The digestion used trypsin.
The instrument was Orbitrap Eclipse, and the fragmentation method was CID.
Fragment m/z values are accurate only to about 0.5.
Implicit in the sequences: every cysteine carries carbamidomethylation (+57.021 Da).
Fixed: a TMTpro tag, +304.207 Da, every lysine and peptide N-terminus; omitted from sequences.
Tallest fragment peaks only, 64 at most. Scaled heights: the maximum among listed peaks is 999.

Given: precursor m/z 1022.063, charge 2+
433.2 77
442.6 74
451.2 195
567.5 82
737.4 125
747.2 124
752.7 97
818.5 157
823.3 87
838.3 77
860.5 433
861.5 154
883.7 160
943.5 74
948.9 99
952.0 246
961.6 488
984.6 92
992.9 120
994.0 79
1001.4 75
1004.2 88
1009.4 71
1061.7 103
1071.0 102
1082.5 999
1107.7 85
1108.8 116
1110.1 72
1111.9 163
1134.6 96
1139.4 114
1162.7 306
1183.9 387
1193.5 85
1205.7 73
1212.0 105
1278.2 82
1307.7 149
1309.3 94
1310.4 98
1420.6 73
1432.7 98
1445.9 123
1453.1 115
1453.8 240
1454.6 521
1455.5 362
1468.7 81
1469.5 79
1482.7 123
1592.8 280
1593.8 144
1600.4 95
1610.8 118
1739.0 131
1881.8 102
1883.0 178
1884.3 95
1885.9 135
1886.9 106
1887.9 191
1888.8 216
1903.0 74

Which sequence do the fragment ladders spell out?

For the precursor at m/z 1022.063 in charge state 2+, the neutral mass is 2042.111 Da.

For the y series, read from the C-terminus and start from water plus a proton (19.018):
y1 451.2: +432.2 = K(+304.21)
y ion 737.4: +286.2 = an unread stretch
y ion 838.3: +100.9 = T
y ion 1082.5: +244.2 = perhaps D + E, or F + P, or L/I + M, or M(+15.99) + P (order unknown)
y ion 1183.9: +101.4 = T
y ion 1482.7: +298.8 = perhaps L/I + W (order unknown)
y ion 1610.8: +128.1 = Q
From the last y ion to the whole peptide (MH+): 432.3 = Q with the terminal +304.21

Start at 1.007 (a proton) and follow the b series from the N-terminus:
b ion 747.2: +746.2 = an unread stretch
b ion 860.5: +113.3 = L/I
b ion 961.6: +101.1 = T
b ion 1205.7: +244.1 = perhaps D + E, or F + P, or L/I + M, or M(+15.99) + P (order unknown)
b ion 1420.6: +214.9 = perhaps N + T, or Q + S (order unknown)
b ion 1592.8: +172.2 = perhaps A + T, or D + G (order unknown)
(MH+ - H2O) less the final b ion: 432.3 = K(+304.21)

b 747.2 plus y 1482.7 differs from the neutral mass plus two protons by 185.8 = W
b 1420.6 plus y 737.4 differs from the neutral mass plus two protons by 113.9 = N

That gives QQWLT[gap 244.1]TN[gap 172.2]K; these steps do not settle the rest. Each L may be isoleucine.

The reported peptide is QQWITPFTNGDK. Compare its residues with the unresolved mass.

PF weighs 244.121, for the gap of 244.1.
GD weighs 172.048, for the gap of 172.2.
The whole peptide comes to 2042.108 Da, against 2042.111 measured.

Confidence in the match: confident
Fragment annotation:
451.2,y1+
737.4,y4+
747.2,b3+
838.3,y5+
860.5,b4+
861.5,b4+ isotope
943.5,b5-H2O+
961.6,b5+
1082.5,y7+
1183.9,y8+
1205.7,b7+
1420.6,b9+
1482.7,y10+
1592.8,b11+
1593.8,b11+ isotope
1610.8,y11+